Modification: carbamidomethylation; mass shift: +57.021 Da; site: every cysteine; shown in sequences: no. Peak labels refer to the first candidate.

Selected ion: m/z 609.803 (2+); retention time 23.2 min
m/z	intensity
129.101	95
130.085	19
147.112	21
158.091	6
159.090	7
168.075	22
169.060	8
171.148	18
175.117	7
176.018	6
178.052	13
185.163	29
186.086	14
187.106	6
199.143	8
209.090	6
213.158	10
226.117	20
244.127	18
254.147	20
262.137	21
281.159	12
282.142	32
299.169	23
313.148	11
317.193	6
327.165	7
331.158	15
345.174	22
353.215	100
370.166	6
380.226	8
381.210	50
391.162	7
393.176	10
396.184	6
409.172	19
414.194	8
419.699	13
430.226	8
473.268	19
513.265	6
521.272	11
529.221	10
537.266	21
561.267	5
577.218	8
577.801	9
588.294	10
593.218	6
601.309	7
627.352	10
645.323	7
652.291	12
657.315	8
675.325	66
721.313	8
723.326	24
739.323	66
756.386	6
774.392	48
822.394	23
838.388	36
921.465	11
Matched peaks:
- 147.112: y1 +K
- 262.137: y2 +D
- 409.172: y3 +M[Oxidation]
- 537.266: y4 +K
- 652.291: y5 +D
- 739.323: y6 +S
- 370.166: y6²⁺
- 838.388: y7 +V
- 419.699: y7²⁺
- 169.060: b2 +[Gln->pyro-Glu]-QG
- 282.142: b3 +L
- 381.210: b4 +V
- 129.101: y1-H2O
- 130.085: y1-NH3
- 244.127: y2-H2O
- 345.174: y3-CH4SO
- 391.162: y3-H2O
- 473.268: y4-CH4SO
- 588.294: y5-CH4SO
- 675.325: y6-CH4SO
- 721.313: y6-H2O
- 774.392: y7-CH4SO
- 254.147: a3
- 353.215: a4
- 577.801: p-CH4SO²⁺
- 313.148: internal SDK-H2O
- 331.158: internal SDK
- 430.226: internal VSDK
Match: [Gln->pyro-Glu]-QGLVVSDKM[Oxidation]DK (confidence 99%)
Mods: cyclisation to pyroglutamate on the N-terminus and oxidation on M9; Formula: C51H87N13O19S; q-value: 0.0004; Source protein: Small ribosomal subunit protein uS17 (rpsQ, Q9L0D1); Protein positions: 21-31; Neutral mass: 1217.591 Da; Residues the ladder does not order: Q1-G2

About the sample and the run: The biological source of the sample is Streptomyces coelicolor A3(2). Sample details: strain: A3(2); material: 70S ribosome fraction; genotype: wblC deletion mutant; treatment: tetracycline; dose: 0.25 µg/ml; time: 2 h. Proteins were digested with trypsin. Instrument: Q Exactive (fragmentation by HCD).